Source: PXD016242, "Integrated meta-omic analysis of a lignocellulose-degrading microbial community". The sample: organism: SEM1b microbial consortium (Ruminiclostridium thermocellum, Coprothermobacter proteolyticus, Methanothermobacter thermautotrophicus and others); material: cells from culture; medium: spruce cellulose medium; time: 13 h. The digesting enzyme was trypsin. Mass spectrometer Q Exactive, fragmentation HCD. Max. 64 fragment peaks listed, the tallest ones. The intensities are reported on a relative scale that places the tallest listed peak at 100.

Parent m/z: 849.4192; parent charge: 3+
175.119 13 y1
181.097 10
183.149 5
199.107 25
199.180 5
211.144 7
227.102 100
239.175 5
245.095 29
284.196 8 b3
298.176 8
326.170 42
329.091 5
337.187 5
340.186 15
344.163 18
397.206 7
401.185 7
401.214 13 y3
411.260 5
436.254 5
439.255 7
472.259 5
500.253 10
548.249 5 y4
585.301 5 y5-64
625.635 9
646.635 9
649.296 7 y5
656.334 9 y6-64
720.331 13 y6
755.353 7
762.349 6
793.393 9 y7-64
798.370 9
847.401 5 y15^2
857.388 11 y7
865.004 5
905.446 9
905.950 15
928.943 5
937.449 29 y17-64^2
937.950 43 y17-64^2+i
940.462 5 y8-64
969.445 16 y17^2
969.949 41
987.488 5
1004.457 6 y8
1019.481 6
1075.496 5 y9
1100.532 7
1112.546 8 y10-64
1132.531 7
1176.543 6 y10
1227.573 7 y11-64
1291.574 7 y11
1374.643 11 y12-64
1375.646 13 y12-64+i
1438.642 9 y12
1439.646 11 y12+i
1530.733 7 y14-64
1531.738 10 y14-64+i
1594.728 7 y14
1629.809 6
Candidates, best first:
1. AVLPEVPM(+15.99)VGVFDTAFHATM(+15.99)PER [firm]
Calculated mass: 2545.2345 Da; Error: +0.5 ppm; Explained intensity: 39%; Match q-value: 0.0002; Source protein: Acetate kinase (ackA, B5Y7W0); Residues: 136-158; Species: Coprothermobacter proteolyticus; Neutral mass: 2545.236 Da; Stretches of unproven order: A1-L3, P4-V6, P7-M8, G10-V11, P21-E22